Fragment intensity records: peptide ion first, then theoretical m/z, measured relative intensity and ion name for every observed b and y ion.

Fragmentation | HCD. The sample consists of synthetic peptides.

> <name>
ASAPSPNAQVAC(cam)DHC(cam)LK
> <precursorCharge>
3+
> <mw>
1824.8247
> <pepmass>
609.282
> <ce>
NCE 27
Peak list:
mz[147.113] = 2 = y_1+
mz[159.076] = 8 = b_2+
mz[230.114] = 2 = b_3+
mz[260.197] = 1 = y_2+
mz[279.147] = 2 = y_4++
mz[327.166] = 1 = b_4+
mz[414.198] = 1 = b_5+
mz[416.676] = 1 = y_6++
mz[420.228] = 3 = y_3+
mz[452.194] = 3 = y_7++
mz[501.728] = 1 = y_8++
mz[557.286] = 7 = y_4+
mz[565.758] = 1 = y_9++
mz[601.276] = 4 = y_10++
mz[658.298] = 6 = y_11++
mz[672.313] = 3 = y_5+
mz[706.824] = 100 = y_12++
mz[750.340] = 33 = y_13++
mz[798.867] = 98 = y_14++
mz[832.344] = 8 = y_6+
mz[834.385] = 16 = y_15++
mz[877.901] = 4 = y_16++
mz[903.381] = 13 = y_7+
mz[1002.450] = 9 = y_8+
mz[1130.508] = 3 = y_9+
mz[1201.545] = 3 = y_10+
mz[1315.588] = 1 = y_11+
mz[1412.641] = 1 = y_12+
$$$$

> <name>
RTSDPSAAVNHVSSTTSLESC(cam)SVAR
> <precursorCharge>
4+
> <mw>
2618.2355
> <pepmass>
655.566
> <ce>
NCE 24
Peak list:
mz[175.119] = 10 = y_1+
mz[246.156] = 15 = y_2+
mz[296.647] = 6 = y_5++
mz[340.163] = 12 = y_6++
mz[345.224] = 9 = y_3+
mz[404.685] = 6 = y_7++
mz[432.257] = 32 = y_4+
mz[460.215] = 13 = b_4+
mz[461.227] = 9 = y_8++
mz[504.743] = 4 = y_9++
mz[555.266] = 40 = y_10++
mz[568.776] = 3 = b_11++
mz[592.287] = 32 = y_5+
mz[604.634] = 3 = b_18+++
mz[618.310] = 16 = b_12++
mz[635.643] = 3 = y_18+++
mz[644.300] = 4 = b_6+
mz[647.648] = 6 = b_19+++
mz[659.322] = 12 = y_19+++
mz[661.826] = 11 = b_13++
mz[676.659] = 4 = b_20+++
mz[679.319] = 100 = y_6+
mz[705.342] = 7 = b_14++
mz[715.337] = 3 = b_7+
mz[755.866] = 12 = b_15++
mz[786.374] = 4 = b_8+
mz[806.390] = 18 = b_16++
mz[808.362] = 79 = y_7+
mz[815.715] = 2 = b_24+++
mz[849.906] = 53 = b_17++
mz[867.907] = 2 = y_16++
mz[885.442] = 3 = b_9+
mz[906.448] = 18 = b_18++
mz[921.446] = 17 = y_8+
mz[970.969] = 13 = b_19++
mz[1008.478] = 7 = y_9+
mz[1014.485] = 2 = b_20++
mz[1109.526] = 2 = y_10+
mz[1138.016] = 2 = b_22++
mz[1138.035] = 2 = y_22++
$$$$

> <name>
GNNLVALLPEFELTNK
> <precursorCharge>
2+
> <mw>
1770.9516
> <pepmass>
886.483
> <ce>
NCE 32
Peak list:
mz[147.113] = 1 = y_1+
mz[172.072] = 16 = b_2+
mz[261.156] = 5 = y_2+
mz[286.115] = 40 = b_3+
mz[362.203] = 10 = y_3+
mz[399.199] = 29 = b_4+
mz[475.287] = 15 = y_4+
mz[489.251] = 1 = y_8++
mz[498.267] = 8 = b_5+
mz[569.304] = 8 = b_6+
mz[604.330] = 9 = y_5+
mz[682.388] = 8 = b_7+
mz[751.398] = 12 = y_6+
mz[795.472] = 4 = b_8+
mz[880.441] = 2 = y_7+
mz[977.494] = 100 = y_8+
mz[1090.578] = 36 = y_9+
mz[1168.636] = 1 = b_11+
mz[1203.662] = 23 = y_10+
mz[1274.699] = 52 = y_11+
mz[1373.767] = 24 = y_12+
mz[1486.852] = 2 = y_13+
$$$$

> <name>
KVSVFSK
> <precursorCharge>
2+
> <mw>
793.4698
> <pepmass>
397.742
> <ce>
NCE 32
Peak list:
mz[147.113] = 45 = y_1+
mz[228.171] = 6 = b_2+
mz[234.145] = 72 = y_2+
mz[315.203] = 3 = b_3+
mz[381.213] = 74 = y_3+
mz[414.271] = 6 = b_4+
mz[480.282] = 13 = y_4+
mz[561.340] = 3 = b_5+
mz[567.314] = 100 = y_5+
mz[648.372] = 8 = b_6+
mz[666.382] = 75 = y_6+
$$$$

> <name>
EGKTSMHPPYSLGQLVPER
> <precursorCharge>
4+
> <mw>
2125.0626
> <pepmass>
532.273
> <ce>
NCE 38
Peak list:
mz[175.119] = 47 = y_1+
mz[187.071] = 2 = b_2+
mz[201.111] = 8 = y_3++
mz[304.162] = 6 = y_2+
mz[401.214] = 100 = y_3+
mz[500.283] = 28 = y_4+
mz[503.246] = 2 = b_5+
mz[564.761] = 2 = b_10++
mz[608.277] = 9 = b_11++
mz[613.367] = 18 = y_5+
mz[693.330] = 7 = b_13++
mz[757.359] = 2 = b_14++
mz[771.345] = 12 = b_7+
$$$$

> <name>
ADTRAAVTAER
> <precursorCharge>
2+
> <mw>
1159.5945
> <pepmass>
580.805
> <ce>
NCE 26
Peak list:
mz[175.119] = 2 = y_1+
mz[187.071] = 1 = b_2+
mz[304.162] = 1 = y_2+
mz[437.249] = 1 = y_8++
mz[444.220] = 1 = b_4+
mz[476.246] = 1 = y_4+
mz[487.773] = 100 = y_9++
mz[575.315] = 1 = y_5+
mz[685.363] = 1 = b_7+
mz[717.389] = 1 = y_7+
mz[786.410] = 1 = b_8+
mz[986.490] = 1 = b_10+
$$$$

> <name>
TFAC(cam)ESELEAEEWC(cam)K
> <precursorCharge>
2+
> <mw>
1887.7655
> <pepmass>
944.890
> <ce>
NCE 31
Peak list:
mz[147.113] = 6 = y_1+
mz[249.123] = 100 = b_2+
mz[307.143] = 69 = y_2+
mz[320.160] = 39 = b_3+
mz[493.223] = 63 = y_3+
mz[622.265] = 49 = y_4+
mz[751.308] = 38 = y_5+
mz[822.345] = 73 = y_6+
mz[951.388] = 70 = y_7+
mz[1064.472] = 59 = y_8+
mz[1193.514] = 26 = y_9+
mz[1280.546] = 71 = y_10+
mz[1409.589] = 43 = y_11+
mz[1569.620] = 25 = y_12+
mz[1640.657] = 22 = y_13+
$$$$

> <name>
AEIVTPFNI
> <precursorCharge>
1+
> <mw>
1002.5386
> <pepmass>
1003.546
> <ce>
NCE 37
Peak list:
mz[132.102] = 2 = y_1+
mz[201.087] = 100 = b_2+
mz[246.145] = 34 = y_2+
mz[314.171] = 65 = b_3+
mz[393.213] = 11 = y_3+
mz[413.239] = 5 = b_4+
mz[490.266] = 27 = y_4+
mz[514.287] = 2 = b_5+
mz[591.314] = 5 = y_5+
$$$$

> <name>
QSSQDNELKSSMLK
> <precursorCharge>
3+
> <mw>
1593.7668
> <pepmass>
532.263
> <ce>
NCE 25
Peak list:
mz[147.113] = 18 = y_1+
mz[216.098] = 17 = b_2+
mz[260.197] = 2 = y_2+
mz[303.130] = 11 = b_3+
mz[347.202] = 5 = y_6++
mz[403.744] = 17 = y_7++
mz[468.265] = 3 = y_8++
mz[525.287] = 29 = y_9++
mz[565.301] = 20 = y_5+
mz[582.800] = 100 = y_10++
mz[646.829] = 28 = y_11++
mz[690.345] = 60 = y_12++
mz[693.396] = 11 = y_6+
mz[724.838] = 4 = b_13++
mz[733.861] = 34 = y_13++
mz[806.480] = 4 = y_7+
$$$$

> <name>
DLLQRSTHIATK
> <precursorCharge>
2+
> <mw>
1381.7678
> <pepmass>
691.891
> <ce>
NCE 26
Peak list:
mz[147.113] = 15 = y_1+
mz[229.118] = 8 = b_2+
mz[248.160] = 38 = y_2+
mz[319.198] = 79 = y_3+
mz[432.282] = 11 = y_4+
mz[476.254] = 63 = b_8++
mz[532.796] = 60 = b_9++
mz[568.315] = 88 = b_10++
mz[618.838] = 100 = b_11++
mz[634.378] = 98 = y_11++
mz[814.442] = 12 = b_7+
mz[951.501] = 32 = b_8+
mz[1064.585] = 72 = b_9+
mz[1135.622] = 41 = b_10+
$$$$

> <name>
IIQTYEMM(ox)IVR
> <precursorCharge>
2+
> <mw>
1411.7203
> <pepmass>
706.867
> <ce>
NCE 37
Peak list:
mz[175.119] = 100 = y_1+
mz[227.175] = 65 = b_2+
mz[274.187] = 41 = y_2+
mz[333.177] = 2 = y_5++
mz[355.234] = 29 = b_3+
mz[387.271] = 43 = y_3+
mz[456.282] = 3 = b_4+
mz[534.307] = 27 = y_4+
mz[665.347] = 61 = y_5+
mz[794.390] = 67 = y_6+
mz[957.453] = 58 = y_7+
mz[1058.501] = 65 = y_8+
mz[1186.559] = 27 = y_9+
$$$$